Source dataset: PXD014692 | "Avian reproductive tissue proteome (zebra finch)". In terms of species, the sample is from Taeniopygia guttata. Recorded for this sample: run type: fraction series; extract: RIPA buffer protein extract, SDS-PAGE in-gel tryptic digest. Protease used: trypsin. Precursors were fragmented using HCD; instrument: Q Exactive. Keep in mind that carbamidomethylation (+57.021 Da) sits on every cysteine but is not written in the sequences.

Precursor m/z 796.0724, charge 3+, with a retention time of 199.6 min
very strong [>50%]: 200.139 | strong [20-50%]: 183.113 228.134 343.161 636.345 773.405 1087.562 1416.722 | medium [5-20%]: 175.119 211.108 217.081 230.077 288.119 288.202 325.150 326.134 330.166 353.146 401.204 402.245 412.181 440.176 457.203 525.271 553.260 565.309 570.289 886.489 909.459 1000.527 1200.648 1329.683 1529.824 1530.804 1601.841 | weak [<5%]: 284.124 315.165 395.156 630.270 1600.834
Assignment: NLDNLSQALSELSNLHAYNLR via the M+1 peak - tentative; or NLDNLSQ[Deamidated]ALSELSNLHAYNLR - speculative
Deamidation and a 13C precursor both add about 1 Da.
Source protein: Hemoglobin alpha, subunit D (HBAD, A0A674HCY7)
Organism: Taeniopygia guttata
Observed mass: 2385.195 Da (M+1 peak)
Peaks accounted for, assuming the first: 175.119 [y(1)+]; 200.139 [a(2)+]; 211.108 [b(2)-NH3+]; 217.081 [int SE]; 228.134 [b(2)+]; 230.077 [int DN]; 288.202 [y(2)+]; 315.165 [a(3)+]; 325.150 [b(3)-H2O+]; 326.134 [b(3)-NH3+]; 330.166 [int LSE]; 343.161 [b(3)+]; 401.204 [int ALSE]; 402.245 [y(3)+]; 440.176 [b(4)-NH3+]; 457.203 [b(4)+]; 553.260 [b(5)-NH3+]; 565.309 [y(4)+]; 570.289 [b(5)+]; 636.345 [y(5)+]; 773.405 [y(6)+]; 886.489 [y(7)+]; 1000.527 [y(8)+]; 1087.562 [y(9)+]; 1200.648 [y(10)+]; 1329.683 [y(11)+]; 1416.722 [y(12)+]; 1600.834 [y(14)+]; 1601.841 [y(14)+ 13C]